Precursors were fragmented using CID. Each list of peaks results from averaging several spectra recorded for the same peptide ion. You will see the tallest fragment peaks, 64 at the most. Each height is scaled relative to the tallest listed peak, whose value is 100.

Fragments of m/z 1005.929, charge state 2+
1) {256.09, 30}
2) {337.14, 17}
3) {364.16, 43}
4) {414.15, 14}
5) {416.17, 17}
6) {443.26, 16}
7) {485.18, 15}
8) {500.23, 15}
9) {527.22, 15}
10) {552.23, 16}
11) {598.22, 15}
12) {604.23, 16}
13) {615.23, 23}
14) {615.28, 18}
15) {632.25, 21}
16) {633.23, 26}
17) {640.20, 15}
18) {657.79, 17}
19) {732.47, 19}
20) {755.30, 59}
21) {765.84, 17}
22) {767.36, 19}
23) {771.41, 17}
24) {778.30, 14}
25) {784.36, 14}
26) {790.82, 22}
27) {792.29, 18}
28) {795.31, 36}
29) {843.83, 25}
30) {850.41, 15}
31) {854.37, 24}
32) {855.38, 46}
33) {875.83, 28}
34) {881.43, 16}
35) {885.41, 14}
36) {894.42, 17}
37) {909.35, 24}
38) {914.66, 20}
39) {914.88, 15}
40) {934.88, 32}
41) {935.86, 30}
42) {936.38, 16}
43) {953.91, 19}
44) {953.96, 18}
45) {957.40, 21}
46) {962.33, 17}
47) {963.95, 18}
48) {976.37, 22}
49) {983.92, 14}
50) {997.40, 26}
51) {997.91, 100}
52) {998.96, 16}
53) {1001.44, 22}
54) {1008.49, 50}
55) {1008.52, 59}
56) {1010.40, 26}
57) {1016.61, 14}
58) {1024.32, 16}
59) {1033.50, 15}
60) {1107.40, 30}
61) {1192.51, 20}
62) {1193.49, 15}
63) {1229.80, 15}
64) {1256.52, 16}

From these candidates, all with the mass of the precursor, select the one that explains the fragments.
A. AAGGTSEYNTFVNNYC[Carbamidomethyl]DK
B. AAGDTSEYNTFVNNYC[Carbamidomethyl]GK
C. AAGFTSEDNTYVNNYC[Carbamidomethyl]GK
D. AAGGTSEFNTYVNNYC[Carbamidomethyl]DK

Choice B (AAGDTSEYNTFVNNYC[Carbamidomethyl]GK). Compare the matched b and y ions: 1 for A, 12 for B, 6 for C and 2 for D.

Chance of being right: 99%
Assigned peaks:
364.16  y3 +C[Carbamidomethyl]GK
527.22  y4 +Y
755.30  y6 +NN
854.37  y7 +V
1001.44  y8 +F
934.88  y16^2
416.17  b5
632.25  b7 +SE
795.31  b8 +Y
909.35  b9 +N
1010.40  b10 +T
1256.52  b12 +FV
997.40  prec-NH3^2